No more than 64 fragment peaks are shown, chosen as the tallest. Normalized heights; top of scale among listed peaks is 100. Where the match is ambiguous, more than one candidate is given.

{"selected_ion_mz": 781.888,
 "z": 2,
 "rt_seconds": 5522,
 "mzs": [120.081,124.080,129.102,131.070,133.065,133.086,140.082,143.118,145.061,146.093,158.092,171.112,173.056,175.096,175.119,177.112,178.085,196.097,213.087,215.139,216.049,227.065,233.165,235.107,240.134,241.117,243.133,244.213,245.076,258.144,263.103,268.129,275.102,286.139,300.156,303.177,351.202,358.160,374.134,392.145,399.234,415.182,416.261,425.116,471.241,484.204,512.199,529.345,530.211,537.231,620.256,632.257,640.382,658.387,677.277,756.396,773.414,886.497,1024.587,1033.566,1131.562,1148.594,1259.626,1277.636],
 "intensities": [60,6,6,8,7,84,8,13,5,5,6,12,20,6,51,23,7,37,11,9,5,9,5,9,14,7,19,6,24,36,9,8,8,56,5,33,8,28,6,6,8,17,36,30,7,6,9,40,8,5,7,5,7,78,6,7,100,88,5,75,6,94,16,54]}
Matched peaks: 175.119 = y1 +R; 303.177 = y2 +Q; 416.261 = y3 +L; 529.345 = y4 +L; 658.387 = y5 +E; 773.414 = y6 +D; 886.497 = y7 +L; 1033.566 = y8 +F; 1148.594 = y9 +D; 1277.636 = y10 +E; 173.056 = b2 +DG; 286.139 = b3 +L; 415.182 = b4 +E; 530.211 = b5 +D; 677.277 = b6 +F; 158.092 = y1-NH3; 399.234 = y3-NH3; 640.382 = y5-H2O; 1131.562 = y9-NH3; 1259.626 = y10-H2O; 268.129 = b3-H2O; 512.199 = b5-H2O; 145.061 = a2; 258.144 = a3; 143.118 = internal GL-CO; 171.112 = internal GL; 215.139 = internal LE-CO; 227.065 = internal ED-H2O; 235.107 = internal DF-CO; 243.133 = internal LE; 245.076 = internal ED; 263.103 = internal DF; 300.156 = internal GLE; 358.160 = internal LED; 374.134 = internal EDF-H2O; 392.145 = internal EDF; 471.241 = internal LDEL; 120.081 = F immonium
Proposed sequence: DGLEDFLDELLQR (99%)
Modifications: none
Chemical formula: C68H107N17O25
Theoretical neutral mass: 1561.7624 Da
Intensity explained: 77%
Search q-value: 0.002
Neutral mass: 1561.761 Da
Order not fixed by the main ion series: D1-G2

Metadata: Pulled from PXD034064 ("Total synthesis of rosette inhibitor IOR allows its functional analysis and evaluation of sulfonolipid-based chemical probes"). enzyme=trypsin.